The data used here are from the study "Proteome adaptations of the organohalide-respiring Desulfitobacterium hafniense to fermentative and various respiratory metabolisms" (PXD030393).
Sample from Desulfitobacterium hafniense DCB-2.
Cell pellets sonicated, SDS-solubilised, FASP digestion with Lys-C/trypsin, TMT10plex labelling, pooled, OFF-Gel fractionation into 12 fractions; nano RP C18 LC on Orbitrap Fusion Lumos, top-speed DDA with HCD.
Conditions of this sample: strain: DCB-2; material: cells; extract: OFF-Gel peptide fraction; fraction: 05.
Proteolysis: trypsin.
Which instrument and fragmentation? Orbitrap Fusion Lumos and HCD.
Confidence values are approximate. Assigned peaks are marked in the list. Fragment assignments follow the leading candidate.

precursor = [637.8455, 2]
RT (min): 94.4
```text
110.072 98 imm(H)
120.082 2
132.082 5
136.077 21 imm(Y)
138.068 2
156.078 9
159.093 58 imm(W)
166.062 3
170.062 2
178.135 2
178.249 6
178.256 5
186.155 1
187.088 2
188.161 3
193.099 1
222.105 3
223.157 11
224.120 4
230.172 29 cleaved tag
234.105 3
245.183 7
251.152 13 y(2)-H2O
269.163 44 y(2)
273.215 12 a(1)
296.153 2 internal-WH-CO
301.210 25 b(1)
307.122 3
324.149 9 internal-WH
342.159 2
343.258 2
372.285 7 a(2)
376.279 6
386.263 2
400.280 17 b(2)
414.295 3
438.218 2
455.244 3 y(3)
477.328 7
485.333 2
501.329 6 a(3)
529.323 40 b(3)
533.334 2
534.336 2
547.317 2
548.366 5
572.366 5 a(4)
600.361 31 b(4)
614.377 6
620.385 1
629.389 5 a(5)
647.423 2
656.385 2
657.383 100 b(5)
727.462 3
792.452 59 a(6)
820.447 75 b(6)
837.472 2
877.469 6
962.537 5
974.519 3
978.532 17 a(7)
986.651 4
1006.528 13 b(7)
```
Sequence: [+229.1629]-AVEAGYWHL, probability 99%
PTMs: a TMT 6/10/11-plex tag on the N-terminus; Elemental formula: C58[13C]4H88N13[15N]O15; Calculated monoisotopic mass: 1273.6658 Da; Backbone bonds with an ion: 7 of 8; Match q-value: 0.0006; Protein: Pyruvate:ferredoxin oxidoreductase (Dhaf_0054, B8FY18); Protein positions: 1094-1102